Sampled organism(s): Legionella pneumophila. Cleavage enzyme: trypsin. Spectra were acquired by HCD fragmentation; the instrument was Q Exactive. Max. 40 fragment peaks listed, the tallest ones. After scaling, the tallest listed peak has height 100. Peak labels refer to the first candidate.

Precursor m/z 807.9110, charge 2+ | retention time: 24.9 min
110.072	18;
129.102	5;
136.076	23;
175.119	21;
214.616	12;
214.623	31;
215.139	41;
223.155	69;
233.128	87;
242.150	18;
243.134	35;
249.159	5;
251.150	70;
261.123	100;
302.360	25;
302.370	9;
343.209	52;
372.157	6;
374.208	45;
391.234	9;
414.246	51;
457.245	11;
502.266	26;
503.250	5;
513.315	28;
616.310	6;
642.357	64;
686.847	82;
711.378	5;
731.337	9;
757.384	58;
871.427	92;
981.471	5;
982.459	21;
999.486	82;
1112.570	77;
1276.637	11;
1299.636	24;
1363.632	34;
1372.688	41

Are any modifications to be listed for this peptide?
None.

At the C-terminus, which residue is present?
Arginine (R)

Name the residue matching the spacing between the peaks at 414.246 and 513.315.
The difference is 99.069, which corresponds to valine (V), residue mass 99.068.

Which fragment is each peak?
175.119 = y1+ | 343.209 = y3+ | 414.246 = y4+ | 513.315 = y5+ | 642.357 = y6+ | 757.384 = y7+ | 871.427 = y8+ | 999.486 = y9+ | 1112.570 = y10+ | 1372.688 = y12+ | 686.847 = y12++ | 243.134 = b2+ | 503.250 = b4+ | 981.471 = y9-H2O+ | 982.459 = y9-NH3+ | 215.139 = a2+ | 233.128 = PY-CO internal | 242.150 = LQ internal | 261.123 = PY internal | 374.208 = PYL internal | 502.266 = PYLQ internal | 616.310 = PYLQN internal | 731.337 = PYLQND internal | 136.076 = imm Y

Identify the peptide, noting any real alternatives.
IEPYLQNDEVAPAR
Estimated confidence: 0.99

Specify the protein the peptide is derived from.
Succinate dehydrogenase iron-sulfur subunit (JBJ86_08280, A0AAN5PJA6), residues 120 to 133; it is shared, with other genes numbering 2.

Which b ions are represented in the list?
b2 and b4.

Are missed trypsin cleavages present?
No missed cleavages.

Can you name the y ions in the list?
y1, y3, y4, y5, y6, y7, y8, y9, y10 and y12.